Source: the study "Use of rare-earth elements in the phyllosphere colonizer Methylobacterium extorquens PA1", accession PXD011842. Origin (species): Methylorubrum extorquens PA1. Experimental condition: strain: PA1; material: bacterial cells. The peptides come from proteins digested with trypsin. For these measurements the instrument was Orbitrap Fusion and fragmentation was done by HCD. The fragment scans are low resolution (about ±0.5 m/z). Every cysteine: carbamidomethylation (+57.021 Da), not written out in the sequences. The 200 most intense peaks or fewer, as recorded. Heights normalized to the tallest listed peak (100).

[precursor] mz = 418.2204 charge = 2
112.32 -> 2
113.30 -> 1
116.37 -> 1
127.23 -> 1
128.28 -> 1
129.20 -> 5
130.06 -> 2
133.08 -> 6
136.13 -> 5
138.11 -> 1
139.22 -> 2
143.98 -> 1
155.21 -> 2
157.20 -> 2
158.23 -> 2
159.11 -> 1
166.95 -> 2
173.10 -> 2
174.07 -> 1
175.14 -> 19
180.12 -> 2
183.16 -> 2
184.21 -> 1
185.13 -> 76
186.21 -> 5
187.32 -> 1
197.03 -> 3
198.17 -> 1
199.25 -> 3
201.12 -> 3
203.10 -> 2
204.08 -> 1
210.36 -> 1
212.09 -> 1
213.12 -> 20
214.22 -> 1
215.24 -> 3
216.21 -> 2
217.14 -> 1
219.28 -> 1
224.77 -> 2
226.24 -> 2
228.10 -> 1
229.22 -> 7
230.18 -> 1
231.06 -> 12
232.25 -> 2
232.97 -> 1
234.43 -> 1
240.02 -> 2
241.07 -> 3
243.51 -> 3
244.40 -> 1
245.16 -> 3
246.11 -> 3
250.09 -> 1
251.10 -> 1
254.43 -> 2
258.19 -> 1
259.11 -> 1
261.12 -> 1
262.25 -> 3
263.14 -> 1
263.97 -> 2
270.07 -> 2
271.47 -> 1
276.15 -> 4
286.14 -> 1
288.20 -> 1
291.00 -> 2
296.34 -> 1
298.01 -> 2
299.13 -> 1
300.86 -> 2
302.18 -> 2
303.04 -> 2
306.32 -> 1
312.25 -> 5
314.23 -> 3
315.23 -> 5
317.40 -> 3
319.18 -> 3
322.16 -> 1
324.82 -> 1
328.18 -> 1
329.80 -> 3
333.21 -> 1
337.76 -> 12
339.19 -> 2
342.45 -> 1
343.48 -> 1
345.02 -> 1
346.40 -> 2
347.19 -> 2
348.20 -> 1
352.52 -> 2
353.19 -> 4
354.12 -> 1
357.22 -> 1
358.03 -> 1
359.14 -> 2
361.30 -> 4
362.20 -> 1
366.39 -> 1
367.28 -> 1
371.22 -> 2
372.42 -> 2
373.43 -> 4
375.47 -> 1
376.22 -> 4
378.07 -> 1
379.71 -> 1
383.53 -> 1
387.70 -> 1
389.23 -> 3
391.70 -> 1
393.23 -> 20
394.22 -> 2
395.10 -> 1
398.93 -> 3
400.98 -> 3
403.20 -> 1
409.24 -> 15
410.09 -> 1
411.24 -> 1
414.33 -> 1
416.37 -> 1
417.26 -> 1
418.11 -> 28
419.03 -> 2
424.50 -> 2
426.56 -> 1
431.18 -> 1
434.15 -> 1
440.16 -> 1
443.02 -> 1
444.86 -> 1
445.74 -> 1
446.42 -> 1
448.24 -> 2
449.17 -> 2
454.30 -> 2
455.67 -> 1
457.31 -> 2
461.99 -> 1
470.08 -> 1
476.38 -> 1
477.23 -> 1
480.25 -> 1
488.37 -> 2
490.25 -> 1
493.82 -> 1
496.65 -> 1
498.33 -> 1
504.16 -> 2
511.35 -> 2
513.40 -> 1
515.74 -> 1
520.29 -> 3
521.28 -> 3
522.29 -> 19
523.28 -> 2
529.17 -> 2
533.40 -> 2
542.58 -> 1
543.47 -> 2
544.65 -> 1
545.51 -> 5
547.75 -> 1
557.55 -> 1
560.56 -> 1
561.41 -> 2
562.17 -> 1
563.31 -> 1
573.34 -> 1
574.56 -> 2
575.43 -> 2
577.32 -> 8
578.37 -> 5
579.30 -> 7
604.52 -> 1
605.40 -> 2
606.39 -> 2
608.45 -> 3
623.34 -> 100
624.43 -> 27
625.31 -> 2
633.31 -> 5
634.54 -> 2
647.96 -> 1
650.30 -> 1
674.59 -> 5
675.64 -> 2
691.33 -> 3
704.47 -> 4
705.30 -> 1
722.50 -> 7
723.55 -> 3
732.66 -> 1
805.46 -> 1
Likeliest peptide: IVTEMSR 99%
Mods: none
Molecular formula: C34H62N10O12S
Explained intensity: 44%
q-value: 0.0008
Precursor neutral mass: 834.426 Da
Order not fixed by the main ion series: I1-V2
Fragment matches:
ion	m/z
y1	175.14
y2	262.25
y3	393.23
y4	522.29
y5	623.34
b2	213.12
b3	314.23
y2-NH3	245.16
y3-NH3	376.22
y6-H2O	704.47
a2	185.13
precursor-H2O 2+	409.24
y3 isotope	394.22
y4 isotope	523.28
y5 isotope	624.43
y6-H2O isotope	705.30